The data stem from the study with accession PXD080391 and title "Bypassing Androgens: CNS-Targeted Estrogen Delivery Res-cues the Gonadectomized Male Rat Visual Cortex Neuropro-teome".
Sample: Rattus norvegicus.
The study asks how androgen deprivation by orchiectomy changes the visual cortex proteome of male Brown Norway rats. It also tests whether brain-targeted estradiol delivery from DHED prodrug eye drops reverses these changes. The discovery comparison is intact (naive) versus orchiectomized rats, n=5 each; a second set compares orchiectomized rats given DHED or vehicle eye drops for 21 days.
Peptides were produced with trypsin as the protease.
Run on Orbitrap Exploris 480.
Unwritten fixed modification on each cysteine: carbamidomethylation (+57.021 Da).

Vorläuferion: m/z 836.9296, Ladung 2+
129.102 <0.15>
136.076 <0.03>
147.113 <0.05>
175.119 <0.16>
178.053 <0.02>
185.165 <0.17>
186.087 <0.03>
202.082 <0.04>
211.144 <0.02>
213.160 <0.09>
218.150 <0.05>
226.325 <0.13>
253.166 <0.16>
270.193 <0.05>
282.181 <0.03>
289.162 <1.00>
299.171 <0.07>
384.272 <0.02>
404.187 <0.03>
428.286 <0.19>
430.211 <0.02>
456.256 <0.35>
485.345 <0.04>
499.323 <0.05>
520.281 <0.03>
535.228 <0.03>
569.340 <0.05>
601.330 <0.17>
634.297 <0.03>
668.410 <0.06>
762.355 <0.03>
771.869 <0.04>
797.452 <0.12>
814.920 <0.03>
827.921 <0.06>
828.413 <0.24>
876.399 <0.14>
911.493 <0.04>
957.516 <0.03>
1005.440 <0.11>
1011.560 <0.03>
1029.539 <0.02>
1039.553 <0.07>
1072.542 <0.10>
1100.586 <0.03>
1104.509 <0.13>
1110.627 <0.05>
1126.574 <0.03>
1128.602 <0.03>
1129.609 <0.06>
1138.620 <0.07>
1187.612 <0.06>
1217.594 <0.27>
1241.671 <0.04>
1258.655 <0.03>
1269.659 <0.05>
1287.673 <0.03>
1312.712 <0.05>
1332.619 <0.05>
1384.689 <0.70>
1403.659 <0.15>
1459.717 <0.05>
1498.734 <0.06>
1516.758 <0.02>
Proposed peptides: {"IRADIVENQVMDNR": 0.90}
Calculated mass: 1671.8363 Da
Precursor error: +5.0 ppm
Share of listed intensity explained: 73%
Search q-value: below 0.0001
Observed mass: 1671.845 Da
Fragment annotation:
- 289.162: y2
- 1384.689: b12
- 456.256: b4
- 1217.594: y10
- 828.413: precursor-NH3 2+
- 185.165: int. IV-CO
- 253.166: b2-NH3
- 175.119: y1
- 1403.659: y12
- 876.399: y7
- 1104.509: y9
- 797.452: b7
- 1005.440: y8
- 213.160: int. IV
- 1138.620: b10
- 1039.553: b9
- 668.410: b6
- 1498.734: b13
- 827.921: precursor-H2O 2+
- 1269.659: b11
- 270.193: b2
- 1332.619: y11
- 1110.627: a10
- 569.340: b5
- 911.493: b8
- 1241.671: a11
- 771.869: y13-NH3 2+
- 535.228: y4
- 404.187: y3
- 634.297: y5
- 1011.560: a9
- 762.355: y6
- 520.281: b9 2+